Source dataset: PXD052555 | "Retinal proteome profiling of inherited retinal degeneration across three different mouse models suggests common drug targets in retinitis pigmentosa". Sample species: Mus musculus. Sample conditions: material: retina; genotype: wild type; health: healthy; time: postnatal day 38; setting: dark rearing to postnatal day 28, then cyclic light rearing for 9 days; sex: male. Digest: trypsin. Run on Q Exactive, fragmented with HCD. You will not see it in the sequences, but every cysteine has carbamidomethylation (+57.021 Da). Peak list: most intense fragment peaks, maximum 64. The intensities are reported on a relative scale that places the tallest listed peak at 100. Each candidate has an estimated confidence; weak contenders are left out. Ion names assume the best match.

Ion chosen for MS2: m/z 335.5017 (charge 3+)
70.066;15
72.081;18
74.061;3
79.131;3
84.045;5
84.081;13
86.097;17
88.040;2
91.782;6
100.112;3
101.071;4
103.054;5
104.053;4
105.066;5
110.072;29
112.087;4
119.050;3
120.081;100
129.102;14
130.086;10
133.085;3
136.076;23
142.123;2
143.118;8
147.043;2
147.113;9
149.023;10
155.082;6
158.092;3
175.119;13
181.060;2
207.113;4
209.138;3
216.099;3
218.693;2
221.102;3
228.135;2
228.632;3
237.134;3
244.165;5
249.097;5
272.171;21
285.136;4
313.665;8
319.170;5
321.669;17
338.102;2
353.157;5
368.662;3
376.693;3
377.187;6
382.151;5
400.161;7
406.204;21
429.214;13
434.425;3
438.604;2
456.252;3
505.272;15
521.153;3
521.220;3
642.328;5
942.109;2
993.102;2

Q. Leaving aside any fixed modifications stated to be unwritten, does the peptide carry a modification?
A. No.

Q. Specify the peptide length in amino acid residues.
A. 9 residues in total.

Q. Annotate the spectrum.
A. 120.081: immonium F, 110.072: immonium H, 406.204: y4, 72.081: immonium V, 321.669: y6++, 505.272: y5, 429.214: y8++, 175.119: y1, 377.187: y7-NH3++, 84.045: immonium Q-NH3, 353.157: internal SQH, 319.170: y3, 642.328: y6, 207.113: a2, 101.071: immonium Q, 112.087: immonium R-NH3, 376.693: y7-H2O++, 237.134: internal HV, 216.099: internal SQ, 158.092: y1-NH3, 209.138: internal HV-CO

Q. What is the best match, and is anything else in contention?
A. FSQHVSGSR - 99%